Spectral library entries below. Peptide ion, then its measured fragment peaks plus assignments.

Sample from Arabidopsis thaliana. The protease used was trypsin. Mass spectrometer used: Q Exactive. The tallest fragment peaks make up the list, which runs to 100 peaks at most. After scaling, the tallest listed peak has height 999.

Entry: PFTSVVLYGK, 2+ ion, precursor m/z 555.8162
1013.571, int 570 <y9+>
873.461, int 310
866.504, int 999 <y8+>
855.449, int 184
765.454, int 284 <y7+>
697.313, int 271
675.365, int 361
664.367, int 141
631.348, int 102 <b6+>
626.278, int 106
600.352, int 136
579.353, int 217 <y5+>
551.258, int 169
546.813, int 257 <parent-H2O++>
532.281, int 90 <b5+>
514.260, int 118
490.283, int 95
480.301, int 320
367.204, int 417 <y3+>
ID confidence: high, 99%